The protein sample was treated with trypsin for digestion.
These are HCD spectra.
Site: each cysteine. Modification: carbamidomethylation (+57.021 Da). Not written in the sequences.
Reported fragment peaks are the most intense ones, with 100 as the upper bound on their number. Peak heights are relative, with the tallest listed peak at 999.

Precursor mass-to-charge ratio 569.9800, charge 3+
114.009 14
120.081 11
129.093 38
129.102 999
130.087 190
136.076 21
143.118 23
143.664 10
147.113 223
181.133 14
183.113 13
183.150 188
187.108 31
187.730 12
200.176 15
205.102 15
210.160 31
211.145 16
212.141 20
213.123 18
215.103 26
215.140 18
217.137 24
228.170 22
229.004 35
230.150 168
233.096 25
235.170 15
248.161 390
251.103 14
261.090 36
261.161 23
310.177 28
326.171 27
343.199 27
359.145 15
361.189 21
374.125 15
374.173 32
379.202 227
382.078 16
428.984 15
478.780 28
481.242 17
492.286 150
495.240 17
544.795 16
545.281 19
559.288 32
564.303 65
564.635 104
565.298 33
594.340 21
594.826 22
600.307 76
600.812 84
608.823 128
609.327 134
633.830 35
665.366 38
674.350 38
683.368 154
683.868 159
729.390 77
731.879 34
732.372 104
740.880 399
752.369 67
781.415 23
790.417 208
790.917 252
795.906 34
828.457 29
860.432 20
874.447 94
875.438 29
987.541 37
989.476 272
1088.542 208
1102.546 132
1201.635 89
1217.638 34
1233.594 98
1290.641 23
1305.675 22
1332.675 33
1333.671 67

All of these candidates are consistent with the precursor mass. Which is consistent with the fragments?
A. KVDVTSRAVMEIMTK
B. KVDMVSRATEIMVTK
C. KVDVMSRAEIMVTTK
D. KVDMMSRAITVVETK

The answer is KVDVTSRAVMEIMTK, option A.

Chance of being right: 90%
Fragment annotation: y_1 147.113, y_2 248.161, y_3 379.202, y_4 492.286, y_6 752.369, y_11++ 633.830, y_12++ 683.368, y_13++ 740.880, y_14++ 790.417, b_2 228.170, b_3 343.199, b_9++ 478.780, b_11++ 608.823, b_12++ 665.366, b_14++ 781.415, y_1-H2O 129.102, y_1-NH3 130.087, y_2-H2O 230.150, y_3-H2O 361.189, y_13-H2O++ 731.879, y_13-NH3++ 732.372, b_2-H2O 210.160, b_2-NH3 211.145, b_3-NH3 326.171, b_4-NH3++ 213.123, b_11-NH3++ 600.307, a_2 200.176, p-NH3+++ 564.303, internal VD-CO 187.108, internal MT-CO 205.102, internal VD 215.103, internal MT 233.096, internal ME 261.090, internal MEI 374.173, p-NH3+++ M+1 564.635, b_11-NH3++ M+1 600.812, b_11++ M+1 609.327, y_12++ M+1 683.868, y_14++ M+1 790.917